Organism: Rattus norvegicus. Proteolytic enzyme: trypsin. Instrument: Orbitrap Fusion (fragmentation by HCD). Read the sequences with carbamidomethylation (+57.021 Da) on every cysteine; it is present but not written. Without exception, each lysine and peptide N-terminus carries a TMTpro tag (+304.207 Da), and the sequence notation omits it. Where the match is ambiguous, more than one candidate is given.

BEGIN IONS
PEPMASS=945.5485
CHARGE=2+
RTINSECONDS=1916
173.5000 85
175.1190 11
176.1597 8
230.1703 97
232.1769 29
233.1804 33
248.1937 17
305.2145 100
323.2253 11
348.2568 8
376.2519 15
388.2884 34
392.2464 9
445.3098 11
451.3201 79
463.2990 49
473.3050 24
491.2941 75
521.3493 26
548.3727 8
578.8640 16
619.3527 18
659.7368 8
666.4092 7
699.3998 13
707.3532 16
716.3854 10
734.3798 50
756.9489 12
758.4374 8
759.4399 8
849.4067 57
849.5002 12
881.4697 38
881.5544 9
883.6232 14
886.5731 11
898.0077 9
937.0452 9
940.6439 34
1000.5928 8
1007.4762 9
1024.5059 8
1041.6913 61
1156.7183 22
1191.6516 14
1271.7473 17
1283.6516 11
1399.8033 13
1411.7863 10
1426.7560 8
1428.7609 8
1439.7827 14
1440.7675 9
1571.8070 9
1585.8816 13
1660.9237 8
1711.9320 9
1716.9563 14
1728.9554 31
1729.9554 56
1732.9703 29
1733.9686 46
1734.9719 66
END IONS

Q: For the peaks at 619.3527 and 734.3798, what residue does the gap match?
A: With a residue mass of 115.0269, aspartate (D) matches the gap of 115.0271.

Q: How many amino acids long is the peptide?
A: Residue count: 8.

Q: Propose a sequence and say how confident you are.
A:
- WQDDTGKK, 99%

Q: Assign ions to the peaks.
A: 305.2145 (tag ion), 451.3201 (y1), 491.2941 (b1), 1041.6913 (y4), 849.4067 (b4), 734.3798 (b3), 463.2990 (a1), 940.6439 (y3), 521.3493 (y4++), 1156.7183 (y5), 619.3527 (b2), 1271.7473 (y6), 578.8640 (y5++), 883.6232 (y2), 1439.7827 (b7), 1399.8033 (y7), 1411.7863 (a7), 1007.4762 (b6)

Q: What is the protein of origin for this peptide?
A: Large ribosomal subunit protein uL3 (Rpl3, P21531), residues 137 to 144.

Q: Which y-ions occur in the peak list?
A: y1, y2, y3, y4, y5, y6 and y7.

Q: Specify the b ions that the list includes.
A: b1, b2, b3, b4, b6 and b7.

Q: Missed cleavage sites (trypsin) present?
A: After K7; 1 in total.